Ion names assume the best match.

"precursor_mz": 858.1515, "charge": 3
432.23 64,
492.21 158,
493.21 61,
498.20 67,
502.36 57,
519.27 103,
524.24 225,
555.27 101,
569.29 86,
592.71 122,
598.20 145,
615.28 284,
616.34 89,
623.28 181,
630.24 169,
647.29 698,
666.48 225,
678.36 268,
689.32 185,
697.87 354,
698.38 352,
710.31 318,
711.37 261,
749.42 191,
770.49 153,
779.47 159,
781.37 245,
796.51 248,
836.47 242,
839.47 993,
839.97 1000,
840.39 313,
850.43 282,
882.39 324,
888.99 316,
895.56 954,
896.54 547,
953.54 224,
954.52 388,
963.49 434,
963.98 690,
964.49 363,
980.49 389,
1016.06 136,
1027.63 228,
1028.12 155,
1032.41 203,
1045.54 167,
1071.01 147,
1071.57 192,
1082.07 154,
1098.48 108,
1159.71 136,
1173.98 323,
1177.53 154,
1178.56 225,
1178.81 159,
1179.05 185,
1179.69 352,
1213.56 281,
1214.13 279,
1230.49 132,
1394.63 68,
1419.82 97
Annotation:
ion	m/z
y4	432.23
y5	519.27
y6	666.48
y7	779.47
y8	836.47
y10	980.49
y14	1394.63
y14 2+	697.87
y17 2+	839.47
y18 2+	888.99
y21 2+	1045.54
y25 2+	1230.49
b6	555.27
b8	796.51
b9	895.56
b12	1178.56
b20 2+	954.52
b21 2+	1027.63
b22 2+	1071.57
b25 2+	1213.56
y5-NH3	502.36
b9 isotope	896.54
Proposed sequence: LGLVTALQVPSVPLGFGSGLFSGDLK [confident]
PTMs: none
Precursor mass error: +0.6 ppm
Cleavages seen: 13 of 25
From protein: Universal stress protein (BAE27_03645, A0A1E7YQ51)
Observed mass: 2571.433 Da

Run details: The analysed material came from Acidithiobacillus caldus. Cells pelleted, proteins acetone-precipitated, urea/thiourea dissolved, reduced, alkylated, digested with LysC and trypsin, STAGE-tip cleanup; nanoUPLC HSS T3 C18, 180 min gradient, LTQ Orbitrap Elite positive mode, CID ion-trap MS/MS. Sample conditions: material: planktonic cells. Protease: trypsin. Instrument of acquisition: LTQ Orbitrap Elite. Low-resolution MS/MS; allow 0.5 m/z on fragment masses.